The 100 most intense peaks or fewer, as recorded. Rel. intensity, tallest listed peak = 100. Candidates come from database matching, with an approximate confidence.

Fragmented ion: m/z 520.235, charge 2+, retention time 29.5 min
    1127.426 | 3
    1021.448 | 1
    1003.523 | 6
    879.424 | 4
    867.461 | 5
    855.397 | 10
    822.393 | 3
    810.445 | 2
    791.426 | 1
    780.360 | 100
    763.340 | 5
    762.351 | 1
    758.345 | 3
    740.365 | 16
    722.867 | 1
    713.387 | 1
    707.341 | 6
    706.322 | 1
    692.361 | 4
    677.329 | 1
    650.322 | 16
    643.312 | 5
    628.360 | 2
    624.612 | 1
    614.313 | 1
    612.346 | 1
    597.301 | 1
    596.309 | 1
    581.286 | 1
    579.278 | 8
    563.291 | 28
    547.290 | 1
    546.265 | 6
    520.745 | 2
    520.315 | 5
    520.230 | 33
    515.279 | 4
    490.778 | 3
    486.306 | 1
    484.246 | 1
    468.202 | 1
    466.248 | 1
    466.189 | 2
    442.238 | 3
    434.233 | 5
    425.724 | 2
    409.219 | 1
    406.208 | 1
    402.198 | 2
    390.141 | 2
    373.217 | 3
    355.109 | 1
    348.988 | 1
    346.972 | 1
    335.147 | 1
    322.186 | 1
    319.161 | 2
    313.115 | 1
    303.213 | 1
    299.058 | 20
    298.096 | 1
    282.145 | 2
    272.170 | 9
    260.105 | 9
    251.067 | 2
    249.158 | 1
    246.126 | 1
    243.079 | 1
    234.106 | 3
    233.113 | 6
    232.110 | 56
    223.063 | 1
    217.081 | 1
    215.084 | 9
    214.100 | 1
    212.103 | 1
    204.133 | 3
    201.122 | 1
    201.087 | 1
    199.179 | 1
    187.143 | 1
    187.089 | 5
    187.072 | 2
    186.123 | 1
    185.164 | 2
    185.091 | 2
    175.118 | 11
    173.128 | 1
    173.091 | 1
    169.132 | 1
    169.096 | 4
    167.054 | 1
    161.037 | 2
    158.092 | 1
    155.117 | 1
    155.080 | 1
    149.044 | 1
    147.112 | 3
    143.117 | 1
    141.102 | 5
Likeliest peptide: no peptide assigned

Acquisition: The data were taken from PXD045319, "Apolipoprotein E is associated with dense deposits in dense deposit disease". The sample analysed here came from Homo sapiens. FFPE kidney sections; glomeruli laser-microdissected, heat-extracted in Tris/zwittergent, reduced (TCEP), alkylated, trypsin/LysC digested; nanoLC C18 80-min gradient, DDA on Orbitrap Exploris 480 or Q Exactive HF. Sample details: material: laser-microdissected glomeruli (FFPE kidney biopsy); clinical group: dense deposit disease. Peptides were produced with trypsin as the protease.